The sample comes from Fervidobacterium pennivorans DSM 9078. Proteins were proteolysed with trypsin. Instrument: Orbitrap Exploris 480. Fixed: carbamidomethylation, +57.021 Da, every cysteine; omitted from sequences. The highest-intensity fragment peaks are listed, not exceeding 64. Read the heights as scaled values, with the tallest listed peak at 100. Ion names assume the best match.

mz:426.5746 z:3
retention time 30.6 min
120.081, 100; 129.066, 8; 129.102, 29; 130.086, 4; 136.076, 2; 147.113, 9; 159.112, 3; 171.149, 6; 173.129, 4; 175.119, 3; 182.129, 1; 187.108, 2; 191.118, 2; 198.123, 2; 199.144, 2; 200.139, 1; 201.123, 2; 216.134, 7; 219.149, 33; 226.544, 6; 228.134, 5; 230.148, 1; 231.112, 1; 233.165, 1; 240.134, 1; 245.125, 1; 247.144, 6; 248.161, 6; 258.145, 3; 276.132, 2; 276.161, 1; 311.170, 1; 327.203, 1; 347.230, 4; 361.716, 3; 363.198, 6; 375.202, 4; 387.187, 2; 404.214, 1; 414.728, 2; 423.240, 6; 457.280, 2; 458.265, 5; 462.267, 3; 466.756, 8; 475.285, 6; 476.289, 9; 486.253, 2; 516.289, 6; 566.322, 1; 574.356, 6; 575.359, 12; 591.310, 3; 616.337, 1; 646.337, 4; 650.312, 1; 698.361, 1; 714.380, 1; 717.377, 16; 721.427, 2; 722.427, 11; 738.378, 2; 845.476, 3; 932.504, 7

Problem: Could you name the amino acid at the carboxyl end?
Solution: That is lysine (K).

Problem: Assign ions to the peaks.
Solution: y1 = 147.113; y3 = 404.214; y5 = 646.337; y6 = 717.377; y7 = 845.476; y7++ = 423.240; y8 = 932.504; y8++ = 466.756; y9++ = 516.289; b2 = 247.144; y1-H2O = 129.102; y1-NH3 = 130.086; y2-H2O = 258.145; y3-NH3 = 387.187; y7-NH3++ = 414.728; a2 = 219.149; internal VS-CO = 159.112; internal VV-CO = 171.149; internal VS = 187.108; internal SK-H2O = 198.123; internal VV = 199.144; internal KA = 200.139; internal SK = 216.134; imm F = 120.081

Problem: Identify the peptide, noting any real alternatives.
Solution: FVVSKAEIQEK (0.99)
Probable co-eluting peptide: GAFVQVTK, 2+, precursor 425.24. Ions: b2 = 129.066; y2 = 248.161; b3 = 276.132; y3 = 347.230; b4 = 375.202; y4 = 475.285; y5 = 574.356; y6 = 721.427